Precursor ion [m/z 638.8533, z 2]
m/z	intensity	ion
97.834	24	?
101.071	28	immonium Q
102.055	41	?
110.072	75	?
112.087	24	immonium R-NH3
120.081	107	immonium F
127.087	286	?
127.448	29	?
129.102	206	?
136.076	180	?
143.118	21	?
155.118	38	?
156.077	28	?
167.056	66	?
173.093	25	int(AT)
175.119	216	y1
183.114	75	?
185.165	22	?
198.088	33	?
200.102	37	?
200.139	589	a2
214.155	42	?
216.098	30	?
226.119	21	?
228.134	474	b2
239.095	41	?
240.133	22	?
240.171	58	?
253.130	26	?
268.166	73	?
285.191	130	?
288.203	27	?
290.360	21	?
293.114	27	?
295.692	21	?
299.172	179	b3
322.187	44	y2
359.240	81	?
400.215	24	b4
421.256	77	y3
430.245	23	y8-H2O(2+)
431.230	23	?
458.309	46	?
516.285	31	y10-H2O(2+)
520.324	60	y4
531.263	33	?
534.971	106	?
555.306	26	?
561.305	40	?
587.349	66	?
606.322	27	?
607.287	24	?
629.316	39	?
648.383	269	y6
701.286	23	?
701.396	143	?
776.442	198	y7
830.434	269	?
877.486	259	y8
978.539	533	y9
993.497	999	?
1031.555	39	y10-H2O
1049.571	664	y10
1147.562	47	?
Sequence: NLATTQGAVVFR (0.99)
Elemental formula: C56H93N17O17; Matched intensity: 51%; Cleavages seen: 9 of 11; Precursor neutral mass: 1275.692 Da; Residues whose order the peaks leave open: N1-L2, G7-A8

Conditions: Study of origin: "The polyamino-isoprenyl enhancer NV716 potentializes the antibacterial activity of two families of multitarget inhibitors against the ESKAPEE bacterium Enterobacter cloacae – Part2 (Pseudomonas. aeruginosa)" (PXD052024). The biological material was derived from Pseudomonas aeruginosa BWHPSA046. Proteins were subjected to digestion with trypsin. MS used: Q Exactive Plus. Processing: isotope clusters collapsed and converted to charge 1; other peaks left as measured.